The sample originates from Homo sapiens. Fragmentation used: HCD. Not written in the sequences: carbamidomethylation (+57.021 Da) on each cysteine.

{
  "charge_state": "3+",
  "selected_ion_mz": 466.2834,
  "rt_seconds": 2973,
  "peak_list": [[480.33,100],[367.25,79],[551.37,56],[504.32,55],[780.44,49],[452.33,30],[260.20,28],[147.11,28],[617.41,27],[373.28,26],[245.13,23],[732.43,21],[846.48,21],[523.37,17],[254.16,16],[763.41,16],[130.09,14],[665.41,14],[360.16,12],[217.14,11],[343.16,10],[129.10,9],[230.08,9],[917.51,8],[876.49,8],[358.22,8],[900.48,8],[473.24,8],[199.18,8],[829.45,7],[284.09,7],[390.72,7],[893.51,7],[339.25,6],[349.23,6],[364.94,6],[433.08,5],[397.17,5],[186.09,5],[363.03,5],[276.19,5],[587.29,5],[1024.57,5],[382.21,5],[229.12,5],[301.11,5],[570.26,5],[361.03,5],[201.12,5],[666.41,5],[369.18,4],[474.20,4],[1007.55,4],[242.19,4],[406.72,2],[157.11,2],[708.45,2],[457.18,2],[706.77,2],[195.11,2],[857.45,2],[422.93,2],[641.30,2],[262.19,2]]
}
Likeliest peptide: RPLLANDLMLIK
Certainty: 99%
PTMs: none
Mass error: +0.8 ppm
Intensity explained: 90%
Bond coverage: 10 of 11
Protein: Kallikrein-4 (KLK4, Q9Y5K2)
Residues the ladder does not order: R1-P2
Ions assigned: [(129.10, "y1-H2O"), (130.09, "y1-NH3"), (147.11, "y1"), (186.09, "int. AN"), (201.12, "int. DL-CO"), (217.14, "int. LM-CO"), (229.12, "int. DL"), (230.08, "int. ND"), (242.19, "y2-H2O"), (245.13, "int. LM"), (254.16, "b2"), (260.20, "y2"), (276.19, "b5(2+)"), (301.11, "int. AND"), (339.25, "a3"), (343.16, "int. NDL"), (349.23, "b3-H2O"), (358.22, "int. LML"), (360.16, "int. DLM"), (367.25, "b3"), (373.28, "y3"), (382.21, "b7-NH3(2+)"), (390.72, "b7(2+)"), (452.33, "a4"), (473.24, "int. DLML"), (474.20, "int. NDLM"), (480.33, "b4"), (504.32, "y4"), (523.37, "a5"), (551.37, "b5"), (617.41, "y5"), (665.41, "b6"), (732.43, "y6"), (763.41, "b7-NH3"), (780.44, "b7"), (829.45, "y7-NH3"), (846.48, "y7"), (876.49, "b8-NH3"), (893.51, "b8"), (900.48, "y8-NH3"), (917.51, "y8"), (1024.57, "b9")]